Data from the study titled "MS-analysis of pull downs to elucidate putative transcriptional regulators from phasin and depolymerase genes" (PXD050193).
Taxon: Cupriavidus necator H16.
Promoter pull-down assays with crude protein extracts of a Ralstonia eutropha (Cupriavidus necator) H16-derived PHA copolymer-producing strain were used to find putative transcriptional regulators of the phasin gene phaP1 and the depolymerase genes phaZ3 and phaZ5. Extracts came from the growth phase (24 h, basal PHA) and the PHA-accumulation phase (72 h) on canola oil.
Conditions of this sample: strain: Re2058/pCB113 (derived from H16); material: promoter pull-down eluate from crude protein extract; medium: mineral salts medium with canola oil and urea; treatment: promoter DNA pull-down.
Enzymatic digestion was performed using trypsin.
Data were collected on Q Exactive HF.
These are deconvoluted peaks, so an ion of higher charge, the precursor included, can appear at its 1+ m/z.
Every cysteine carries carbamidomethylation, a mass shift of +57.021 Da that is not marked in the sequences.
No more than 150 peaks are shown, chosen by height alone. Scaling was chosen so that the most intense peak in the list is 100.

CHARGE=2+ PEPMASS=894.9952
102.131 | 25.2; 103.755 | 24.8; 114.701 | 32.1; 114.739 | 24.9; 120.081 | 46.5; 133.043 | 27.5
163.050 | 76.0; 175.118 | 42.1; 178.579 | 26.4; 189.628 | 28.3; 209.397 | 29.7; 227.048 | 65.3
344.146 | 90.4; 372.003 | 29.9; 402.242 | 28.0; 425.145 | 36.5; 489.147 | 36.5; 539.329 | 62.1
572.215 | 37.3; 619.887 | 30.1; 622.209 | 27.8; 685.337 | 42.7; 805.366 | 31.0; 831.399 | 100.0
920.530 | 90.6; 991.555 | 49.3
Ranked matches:
1. DLDLVEIAPNAVPPVAR	probable, 90%
Molecular formula: C80H133N21O25; Matched intensity: 33%; Taxon: Cupriavidus necator; Precursor neutral mass: 1787.976 Da
Assignments: y1 at 175.12, b3 at 344.15, y5 at 539.33, b6 at 685.34, y9 at 920.53, y10 at 991.56